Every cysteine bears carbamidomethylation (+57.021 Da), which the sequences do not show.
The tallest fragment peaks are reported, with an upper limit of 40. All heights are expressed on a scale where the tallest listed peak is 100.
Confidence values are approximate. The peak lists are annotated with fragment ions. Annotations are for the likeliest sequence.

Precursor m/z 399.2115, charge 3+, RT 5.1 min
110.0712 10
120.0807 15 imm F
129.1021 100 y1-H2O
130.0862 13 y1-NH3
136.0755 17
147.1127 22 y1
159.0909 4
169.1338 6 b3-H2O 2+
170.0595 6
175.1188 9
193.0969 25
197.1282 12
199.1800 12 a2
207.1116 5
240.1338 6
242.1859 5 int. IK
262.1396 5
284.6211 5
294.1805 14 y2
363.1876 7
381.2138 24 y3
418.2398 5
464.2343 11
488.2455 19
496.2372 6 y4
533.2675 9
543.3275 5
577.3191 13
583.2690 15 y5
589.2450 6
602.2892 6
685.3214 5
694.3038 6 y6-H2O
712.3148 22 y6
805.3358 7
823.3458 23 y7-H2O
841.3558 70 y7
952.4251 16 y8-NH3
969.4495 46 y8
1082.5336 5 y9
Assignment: IIKEESDSFK
ID confidence: 99%
Modified residues: none; Monoisotopic mass: 1194.6132 Da; Precursor error: -0.5 ppm; Matched intensity: 68%; Bond coverage: 9 of 9; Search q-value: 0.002; Stretches of unproven order: none

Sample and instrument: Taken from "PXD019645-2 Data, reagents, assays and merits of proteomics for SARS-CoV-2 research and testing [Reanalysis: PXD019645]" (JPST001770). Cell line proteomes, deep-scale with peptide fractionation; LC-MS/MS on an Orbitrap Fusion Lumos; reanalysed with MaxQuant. The peptides come from proteins digested with trypsin. The mass spectrometer was Orbitrap Fusion Lumos.